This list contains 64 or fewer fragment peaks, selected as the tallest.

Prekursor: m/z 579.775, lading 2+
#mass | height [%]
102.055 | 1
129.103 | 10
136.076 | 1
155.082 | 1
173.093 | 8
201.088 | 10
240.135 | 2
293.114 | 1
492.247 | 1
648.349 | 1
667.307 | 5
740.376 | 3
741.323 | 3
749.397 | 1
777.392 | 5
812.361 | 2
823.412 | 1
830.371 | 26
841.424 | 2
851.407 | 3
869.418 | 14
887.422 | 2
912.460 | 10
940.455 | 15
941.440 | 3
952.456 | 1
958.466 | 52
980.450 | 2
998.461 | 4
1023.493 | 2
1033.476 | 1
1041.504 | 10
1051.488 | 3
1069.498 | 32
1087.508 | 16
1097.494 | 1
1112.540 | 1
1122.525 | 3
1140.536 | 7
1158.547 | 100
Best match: AEKYREYEA
ID confidence: 0.99
Mods: none
Chemical formula: C51H75N13O18
Backbone bonds with an ion: 8 of 8
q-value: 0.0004
Residues the ladder does not order: none
Fragment matches:
667.307 → y5
830.371 → y6 +Y
958.466 → y7 +K
1087.508 → y8 +E
201.088 → b2 +AE
492.247 → b4 +KY
648.349 → b5 +R
777.392 → b6 +E
940.455 → b7 +Y
1069.498 → b8 +E
812.361 → y6-H2O
941.440 → y7-NH3
1051.488 → b8-H2O
173.093 → a2
749.397 → a6
912.460 → a7
1041.504 → a8
1158.547 → prec
293.114 → int EY
102.055 → imm(E)
136.076 → imm(Y)

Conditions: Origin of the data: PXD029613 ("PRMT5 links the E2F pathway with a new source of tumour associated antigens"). Sample organism: Homo sapiens. HLA class I complexes immunoprecipitated with W6/32 antibody, eluted with acetic acid, peptides separated on ProSwift RP-1S into two pooled fractions (even/odd), label-free, Orbitrap Fusion Lumos. Experimental condition: strain: HCT116; material: colon cancer cells. Enzyme field: none; sample not digested. Instrument | Orbitrap Fusion Lumos.